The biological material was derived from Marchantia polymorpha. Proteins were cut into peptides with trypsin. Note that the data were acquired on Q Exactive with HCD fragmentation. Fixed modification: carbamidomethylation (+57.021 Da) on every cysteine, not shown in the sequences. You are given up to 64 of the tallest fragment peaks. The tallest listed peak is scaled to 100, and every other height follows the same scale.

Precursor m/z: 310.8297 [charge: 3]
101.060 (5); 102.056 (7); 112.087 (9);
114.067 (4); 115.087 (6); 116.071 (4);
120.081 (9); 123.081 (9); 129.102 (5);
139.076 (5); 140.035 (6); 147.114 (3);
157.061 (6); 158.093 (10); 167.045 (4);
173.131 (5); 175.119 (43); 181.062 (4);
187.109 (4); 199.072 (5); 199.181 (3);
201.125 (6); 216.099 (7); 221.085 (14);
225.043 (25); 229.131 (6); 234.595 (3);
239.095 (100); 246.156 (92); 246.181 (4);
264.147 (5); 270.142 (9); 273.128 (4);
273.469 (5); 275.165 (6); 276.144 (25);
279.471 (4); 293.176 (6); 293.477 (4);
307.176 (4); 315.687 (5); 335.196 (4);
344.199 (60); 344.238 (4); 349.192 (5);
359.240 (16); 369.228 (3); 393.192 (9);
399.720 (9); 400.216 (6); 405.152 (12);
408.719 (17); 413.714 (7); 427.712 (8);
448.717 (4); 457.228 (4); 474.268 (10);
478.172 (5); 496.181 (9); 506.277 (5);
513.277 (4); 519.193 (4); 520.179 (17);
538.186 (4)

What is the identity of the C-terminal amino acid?
Arginine (R).

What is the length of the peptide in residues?
Length: 8 residues.

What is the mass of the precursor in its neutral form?
The expression (m/z − 1.00728) × 3 evaluates to 929.467 Da.

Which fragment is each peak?
246.156 y2; 344.199 y6(2+); 175.119 y1; 408.719 y7(2+); 359.240 y3; 158.093 y1-17; 474.268 y4; 399.720 y7-18(2+); 112.087 R-17 immonium; 216.099 a2; 102.056 E immonium; 229.131 y2-17; 315.687 y5(2+); 307.176 y5-17(2+); 335.196 y6-18(2+)

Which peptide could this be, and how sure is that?
NEGRDLAR
Est. probability: 99%